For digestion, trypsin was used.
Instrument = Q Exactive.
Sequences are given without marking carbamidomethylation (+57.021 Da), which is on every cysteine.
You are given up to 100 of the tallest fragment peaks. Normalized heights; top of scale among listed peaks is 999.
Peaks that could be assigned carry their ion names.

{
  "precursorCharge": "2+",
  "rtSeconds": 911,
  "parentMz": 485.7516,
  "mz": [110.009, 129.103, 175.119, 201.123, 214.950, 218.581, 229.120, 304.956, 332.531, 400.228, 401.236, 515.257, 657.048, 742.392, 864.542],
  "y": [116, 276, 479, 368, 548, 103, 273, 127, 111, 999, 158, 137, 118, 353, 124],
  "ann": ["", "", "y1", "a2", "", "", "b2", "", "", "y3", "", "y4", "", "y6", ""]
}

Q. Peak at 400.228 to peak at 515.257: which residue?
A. gap=115.029; residue=aspartate (D); residue mass=115.027

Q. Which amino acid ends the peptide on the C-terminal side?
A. Residue: arginine (R).

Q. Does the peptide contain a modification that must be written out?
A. No, none.

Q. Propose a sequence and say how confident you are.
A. VENIDPQR
Assignment confidence: confident, 99%

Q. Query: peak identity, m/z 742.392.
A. m/z 742.392 is identified as y6, representing the last 6 residues (NIDPQR), charge 1+.

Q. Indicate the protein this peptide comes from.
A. Probable monoacyl phosphatidylinositol tetramannoside-binding protein LpqW (lpqW, P9WGU7), residues 227 to 234.

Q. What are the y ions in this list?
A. y1, y3, y4 and y6.

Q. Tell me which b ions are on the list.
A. b2.